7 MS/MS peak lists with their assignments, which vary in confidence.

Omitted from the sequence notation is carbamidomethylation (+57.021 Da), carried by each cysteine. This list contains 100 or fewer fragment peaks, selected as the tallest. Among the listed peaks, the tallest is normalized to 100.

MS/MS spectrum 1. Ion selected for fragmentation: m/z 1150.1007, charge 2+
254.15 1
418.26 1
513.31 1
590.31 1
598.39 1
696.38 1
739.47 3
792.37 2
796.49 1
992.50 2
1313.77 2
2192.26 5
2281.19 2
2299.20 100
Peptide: GTIVAALLGWTSHSISDGN(deam)GLTK (probable, 85%)
Mods: deamidation on N19
Bonds covered: 7 of 22
Marked peaks: {"b3-H2O": 254.15, "y4": 418.26, "b6": 513.31, "y6": 590.31, "b8": 739.47, "y8": 792.37, "b9": 796.49, "y10": 992.50, "parent": 2299.20}

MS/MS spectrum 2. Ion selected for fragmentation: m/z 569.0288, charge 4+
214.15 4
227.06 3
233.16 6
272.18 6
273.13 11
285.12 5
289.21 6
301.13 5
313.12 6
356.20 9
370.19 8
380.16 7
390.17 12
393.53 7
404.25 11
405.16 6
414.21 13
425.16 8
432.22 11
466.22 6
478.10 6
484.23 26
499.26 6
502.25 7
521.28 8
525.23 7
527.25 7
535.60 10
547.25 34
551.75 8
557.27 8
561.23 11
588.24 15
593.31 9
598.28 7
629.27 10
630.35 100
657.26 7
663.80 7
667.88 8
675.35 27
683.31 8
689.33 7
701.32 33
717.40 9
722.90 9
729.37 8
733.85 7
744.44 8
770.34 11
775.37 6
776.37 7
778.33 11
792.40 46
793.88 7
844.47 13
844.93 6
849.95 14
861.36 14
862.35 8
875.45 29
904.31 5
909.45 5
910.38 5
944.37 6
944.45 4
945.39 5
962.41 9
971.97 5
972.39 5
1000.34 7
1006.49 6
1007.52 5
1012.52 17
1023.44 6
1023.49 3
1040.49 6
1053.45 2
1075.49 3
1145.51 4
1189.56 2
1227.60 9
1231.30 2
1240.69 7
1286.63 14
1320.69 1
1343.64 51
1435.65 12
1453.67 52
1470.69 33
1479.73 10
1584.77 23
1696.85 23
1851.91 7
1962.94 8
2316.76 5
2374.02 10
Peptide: FQNWLLQDNTHSIKDQER with an M+1 precursor (uncertain, 40%); else FQN(deam)WLLQDNTHSIKDQER (outside chance, 30%); else FQ(deam)NWLLQDNTHSIKDQER (outside chance, 10%)
The extra dalton could be deamidation or an isotope peak.
Marked peaks, taking the likeliest candidate: {"b3": 390.17, "y3-H2O": 414.21, "y3": 432.22, "y4": 547.25, "y5": 675.35, "b5": 689.33, "b12-H2O++": 733.85, "y13++": 792.40, "y7": 875.45, "y8": 1012.52, "b17-H2O++": 1040.49, "y10": 1227.60, "y12-NH3": 1453.67, "y12": 1470.69, "y14": 1696.85}

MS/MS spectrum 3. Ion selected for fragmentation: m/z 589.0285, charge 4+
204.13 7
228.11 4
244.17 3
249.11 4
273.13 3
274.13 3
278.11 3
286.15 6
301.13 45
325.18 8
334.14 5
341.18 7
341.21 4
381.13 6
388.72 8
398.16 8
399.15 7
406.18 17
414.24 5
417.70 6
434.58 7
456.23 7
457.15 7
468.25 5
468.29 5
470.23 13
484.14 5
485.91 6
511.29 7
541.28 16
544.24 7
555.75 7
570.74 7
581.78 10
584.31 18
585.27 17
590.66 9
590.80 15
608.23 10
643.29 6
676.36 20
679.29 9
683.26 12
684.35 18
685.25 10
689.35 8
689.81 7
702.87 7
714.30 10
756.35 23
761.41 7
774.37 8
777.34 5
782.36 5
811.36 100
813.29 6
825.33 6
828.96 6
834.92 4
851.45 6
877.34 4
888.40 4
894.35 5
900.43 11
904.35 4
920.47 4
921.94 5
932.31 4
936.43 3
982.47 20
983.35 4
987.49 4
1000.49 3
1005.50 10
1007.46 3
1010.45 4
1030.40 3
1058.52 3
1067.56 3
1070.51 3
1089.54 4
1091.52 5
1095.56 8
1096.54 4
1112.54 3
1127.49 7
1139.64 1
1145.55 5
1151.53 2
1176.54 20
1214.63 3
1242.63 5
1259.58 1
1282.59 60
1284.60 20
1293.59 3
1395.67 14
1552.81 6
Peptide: HYPVQMKPGEDLFPEDEHGK (probable, 90%)
Mods: none
Bonds covered: 8 of 19
Marked peaks: {"y2": 204.13, "a2": 273.13, "b2": 301.13, "int(PVQ)": 325.18, "y7++": 406.18, "int(PVQM)": 456.23, "y5": 585.27, "int(PEDEH)": 608.23, "y6": 714.30, "b6": 756.35, "y7": 811.36, "b11": 1282.59, "b12": 1395.67}

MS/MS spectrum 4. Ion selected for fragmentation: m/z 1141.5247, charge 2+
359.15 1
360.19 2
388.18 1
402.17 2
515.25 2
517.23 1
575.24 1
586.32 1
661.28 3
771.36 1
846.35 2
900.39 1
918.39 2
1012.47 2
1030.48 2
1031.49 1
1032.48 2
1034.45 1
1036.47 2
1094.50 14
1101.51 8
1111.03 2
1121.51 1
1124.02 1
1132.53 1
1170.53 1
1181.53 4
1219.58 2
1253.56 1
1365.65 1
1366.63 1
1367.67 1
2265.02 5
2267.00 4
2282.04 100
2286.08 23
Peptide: TSAGSEGAGQALASPGSCLEEFR (probable, 90%)
Mods: only the fixed ones
Bonds covered: 6 of 22
Marked peaks: {"b8": 661.28, "b10": 846.35, "b12-H2O": 1012.47, "b12": 1030.48, "y9": 1094.50, "b13": 1101.51, "parent-H2O++": 1132.53, "b14-H2O": 1170.53, "y10": 1181.53, "y12": 1365.65, "parent": 2282.04}

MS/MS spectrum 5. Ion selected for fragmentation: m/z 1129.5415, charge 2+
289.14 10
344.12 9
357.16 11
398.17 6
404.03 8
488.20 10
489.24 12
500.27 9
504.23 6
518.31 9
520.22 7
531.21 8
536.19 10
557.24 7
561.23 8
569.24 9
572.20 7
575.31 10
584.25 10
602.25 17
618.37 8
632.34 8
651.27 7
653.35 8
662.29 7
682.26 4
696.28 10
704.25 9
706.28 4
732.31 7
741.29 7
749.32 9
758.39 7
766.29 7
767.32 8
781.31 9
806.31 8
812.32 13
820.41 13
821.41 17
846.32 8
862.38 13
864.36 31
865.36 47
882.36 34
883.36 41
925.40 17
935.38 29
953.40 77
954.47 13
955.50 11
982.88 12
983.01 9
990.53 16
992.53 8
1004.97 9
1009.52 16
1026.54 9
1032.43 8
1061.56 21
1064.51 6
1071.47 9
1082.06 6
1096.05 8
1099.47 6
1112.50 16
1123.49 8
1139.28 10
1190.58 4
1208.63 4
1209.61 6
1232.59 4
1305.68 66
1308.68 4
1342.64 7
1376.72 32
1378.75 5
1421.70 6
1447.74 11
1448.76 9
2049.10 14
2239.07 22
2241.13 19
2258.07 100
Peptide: SYTWSDAAAPFAGLSTDQTLR (probable, 90%)
Mods: none
Bonds covered: 7 of 20
Marked peaks: {"b4-H2O": 520.22, "y5": 632.34, "y12++": 653.35, "y7": 820.41, "b8-H2O": 864.36, "b8": 882.36, "b9": 953.40, "y9": 990.53, "b10-H2O": 1032.43, "y10": 1061.56, "y11": 1208.63, "y12": 1305.68, "y13": 1376.72, "parent": 2258.07}

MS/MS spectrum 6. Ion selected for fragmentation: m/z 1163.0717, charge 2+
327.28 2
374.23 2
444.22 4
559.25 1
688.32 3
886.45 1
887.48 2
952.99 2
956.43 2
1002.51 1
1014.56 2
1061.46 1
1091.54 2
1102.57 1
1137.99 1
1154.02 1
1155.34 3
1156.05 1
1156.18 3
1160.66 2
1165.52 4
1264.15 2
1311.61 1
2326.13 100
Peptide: KLISVDTEQSNFYLQN(deam)GPDR (uncertain, 55%)
Marked peaks: {"a3": 327.28, "y4": 444.22, "y5": 559.25, "b9": 1014.56, "y11": 1311.61}

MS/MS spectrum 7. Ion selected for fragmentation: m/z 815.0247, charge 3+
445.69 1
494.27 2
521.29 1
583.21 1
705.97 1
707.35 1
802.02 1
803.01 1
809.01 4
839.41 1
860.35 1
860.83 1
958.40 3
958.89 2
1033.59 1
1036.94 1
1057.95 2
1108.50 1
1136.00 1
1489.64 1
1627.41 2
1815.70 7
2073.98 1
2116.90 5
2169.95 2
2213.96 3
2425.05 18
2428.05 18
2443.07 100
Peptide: QTVTVVPGGCFFASDDSFAMIR with a calcium ion in place of two protons (+37.947 Da); the site is not settled (uncertain, 40%)
Marked peaks: {"y6-NH3": 707.35, "parent-H2O+++": 809.01, "y7": 839.41, "y19++": 1057.95, "y16": 1815.70, "y20": 2213.96, "parent": 2443.07}

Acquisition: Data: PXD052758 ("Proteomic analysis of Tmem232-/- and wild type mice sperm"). Taxonomy: Mus musculus. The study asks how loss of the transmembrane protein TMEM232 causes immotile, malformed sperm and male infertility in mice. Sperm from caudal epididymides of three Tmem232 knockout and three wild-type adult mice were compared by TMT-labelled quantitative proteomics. The proteins underwent trypsin digestion. Data were collected on timsTOF Pro. Peaks come from MaxQuant's processed lists, in which most multiply charged fragments are given as 1+.